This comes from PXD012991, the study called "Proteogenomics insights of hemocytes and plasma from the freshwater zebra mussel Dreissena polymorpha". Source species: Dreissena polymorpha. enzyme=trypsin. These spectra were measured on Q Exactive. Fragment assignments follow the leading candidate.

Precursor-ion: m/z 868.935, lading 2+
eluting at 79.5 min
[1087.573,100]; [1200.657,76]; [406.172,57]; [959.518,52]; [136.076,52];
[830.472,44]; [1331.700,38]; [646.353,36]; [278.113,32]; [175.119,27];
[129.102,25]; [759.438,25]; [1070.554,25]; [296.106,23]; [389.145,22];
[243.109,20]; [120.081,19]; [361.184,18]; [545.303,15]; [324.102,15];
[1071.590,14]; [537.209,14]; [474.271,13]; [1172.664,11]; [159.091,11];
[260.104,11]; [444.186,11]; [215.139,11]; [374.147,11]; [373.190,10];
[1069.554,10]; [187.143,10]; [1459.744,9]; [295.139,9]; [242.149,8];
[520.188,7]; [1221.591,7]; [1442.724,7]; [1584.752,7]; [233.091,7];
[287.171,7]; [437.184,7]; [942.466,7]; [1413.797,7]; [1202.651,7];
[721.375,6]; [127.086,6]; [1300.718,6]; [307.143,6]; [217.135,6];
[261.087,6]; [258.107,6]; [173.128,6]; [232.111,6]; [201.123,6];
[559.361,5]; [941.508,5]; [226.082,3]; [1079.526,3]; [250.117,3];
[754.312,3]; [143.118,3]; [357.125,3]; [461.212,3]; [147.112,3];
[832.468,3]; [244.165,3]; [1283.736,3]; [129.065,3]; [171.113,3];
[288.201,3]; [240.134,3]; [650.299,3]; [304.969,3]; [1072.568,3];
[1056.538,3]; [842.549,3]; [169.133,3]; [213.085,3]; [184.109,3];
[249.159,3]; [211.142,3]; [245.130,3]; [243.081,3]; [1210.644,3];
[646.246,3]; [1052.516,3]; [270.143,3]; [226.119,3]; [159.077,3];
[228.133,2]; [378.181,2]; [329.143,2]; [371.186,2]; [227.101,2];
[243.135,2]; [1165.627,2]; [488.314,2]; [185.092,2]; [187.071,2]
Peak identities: no assignments
Candidate: no confident match